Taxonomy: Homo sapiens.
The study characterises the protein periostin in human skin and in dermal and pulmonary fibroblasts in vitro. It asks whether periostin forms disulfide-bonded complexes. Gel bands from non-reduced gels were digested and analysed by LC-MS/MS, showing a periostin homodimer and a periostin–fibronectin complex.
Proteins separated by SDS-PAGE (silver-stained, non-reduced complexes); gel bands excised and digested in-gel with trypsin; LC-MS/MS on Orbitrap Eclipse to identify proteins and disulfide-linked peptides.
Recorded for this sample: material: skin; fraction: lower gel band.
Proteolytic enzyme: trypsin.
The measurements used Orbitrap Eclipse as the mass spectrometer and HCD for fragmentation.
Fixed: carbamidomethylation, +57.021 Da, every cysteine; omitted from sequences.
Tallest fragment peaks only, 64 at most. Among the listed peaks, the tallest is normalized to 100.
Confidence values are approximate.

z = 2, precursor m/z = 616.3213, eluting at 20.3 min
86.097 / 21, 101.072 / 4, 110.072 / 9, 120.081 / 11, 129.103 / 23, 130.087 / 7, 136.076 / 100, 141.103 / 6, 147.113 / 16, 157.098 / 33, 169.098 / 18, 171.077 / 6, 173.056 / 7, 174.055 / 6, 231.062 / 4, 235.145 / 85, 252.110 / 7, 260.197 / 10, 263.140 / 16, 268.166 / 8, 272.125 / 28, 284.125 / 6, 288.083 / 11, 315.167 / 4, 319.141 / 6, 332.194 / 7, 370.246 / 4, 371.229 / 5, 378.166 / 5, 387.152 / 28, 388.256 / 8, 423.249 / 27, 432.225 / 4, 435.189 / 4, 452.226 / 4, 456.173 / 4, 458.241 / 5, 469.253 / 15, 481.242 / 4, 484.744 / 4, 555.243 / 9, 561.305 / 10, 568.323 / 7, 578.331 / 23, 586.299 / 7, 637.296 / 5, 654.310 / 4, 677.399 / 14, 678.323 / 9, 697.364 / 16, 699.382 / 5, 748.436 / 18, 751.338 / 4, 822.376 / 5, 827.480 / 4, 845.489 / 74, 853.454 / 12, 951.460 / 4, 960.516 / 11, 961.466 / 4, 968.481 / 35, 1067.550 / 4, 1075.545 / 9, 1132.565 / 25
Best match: VGDDPAVW(+3.99)QLK (0.90)
Modifications: oxidation to kynurenine on W8
Formula: C55H86N14O18
Mass error: +2.9 ppm
Explained intensity: 56%
Bond coverage: 10 of 10
From protein: Talin-1 (TLN1, Q9Y490)
Protein positions: 2105-2115
Order not fixed by the main ion series: none
Annotation: immonium L/I at 86.097; immonium Q at 101.072; a2 at 129.103; y1-NH3 at 130.087; internal-PA-CO at 141.103; y1 at 147.113; b2 at 157.098; internal-PA at 169.098; internal-GD at 173.056; internal-DD at 231.062; y2 at 260.197; internal-PAV at 268.166; b3 at 272.125; internal-DPA at 284.125; internal-GDD at 288.083; internal-W(+3.99)Q at 319.141; y3-H2O at 370.246; y3-NH3 at 371.229; b4 at 387.152; y3 at 388.256; y7++ at 423.249; internal-W(+3.99)QL at 432.225; internal-PAVW(+3.99) at 458.241; b6 at 555.243; y4-NH3 at 561.305; y4 at 578.331; internal-PAVW(+3.99)Q at 586.299; b7 at 654.310; y5 at 677.399; internal-PAVW(+3.99)QL at 699.382; y6 at 748.436; y7 at 845.489; y8 at 960.516; y9 at 1075.545; y10 at 1132.565